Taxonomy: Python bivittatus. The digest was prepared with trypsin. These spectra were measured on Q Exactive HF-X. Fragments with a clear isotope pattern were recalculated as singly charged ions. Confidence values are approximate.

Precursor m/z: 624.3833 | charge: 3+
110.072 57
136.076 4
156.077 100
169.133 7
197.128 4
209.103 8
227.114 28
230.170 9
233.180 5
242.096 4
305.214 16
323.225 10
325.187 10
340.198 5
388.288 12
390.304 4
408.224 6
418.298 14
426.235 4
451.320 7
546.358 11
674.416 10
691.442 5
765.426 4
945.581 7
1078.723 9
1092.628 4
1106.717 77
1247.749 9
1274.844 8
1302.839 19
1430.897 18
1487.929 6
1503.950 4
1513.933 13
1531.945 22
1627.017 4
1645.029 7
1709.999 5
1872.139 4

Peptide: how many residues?
11 amino acid residues.

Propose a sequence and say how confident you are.
[TMTpro]-LQQK[TMTpro]PVQTLAH (99%)

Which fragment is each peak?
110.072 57 immonium H
136.076 4 unassigned
156.077 100 y1
169.133 7 internal PV-CO
197.128 4 internal PV
209.103 8 y2-H2O
227.114 28 y2
230.170 9 unassigned
233.180 5 unassigned
242.096 4 unassigned
305.214 16 cleaved tag
323.225 10 unassigned
325.187 10 internal PVQ
340.198 5 y3
388.288 12 unassigned
390.304 4 a1
408.224 6 unassigned
418.298 14 b1
426.235 4 internal PVQT
451.320 7 unassigned
546.358 11 b2
674.416 10 b3
691.442 5 unassigned
765.426 4 y7
945.581 7 unassigned
1078.723 9 a4
1092.628 4 unassigned
1106.717 77 b4
1247.749 9 unassigned
1274.844 8 a6
1302.839 19 b6
1430.897 18 b7
1487.929 6 unassigned
1503.950 4 a8
1513.933 13 b8-H2O
1531.945 22 b8
1627.017 4 b9-H2O
1645.029 7 b9
1709.999 5 unassigned
1872.139 4 unassigned

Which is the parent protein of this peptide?
Vitamin D-binding protein (GC, A0A9F5IZV5), residues 206 to 216.

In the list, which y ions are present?
y1, y2, y3 and y7.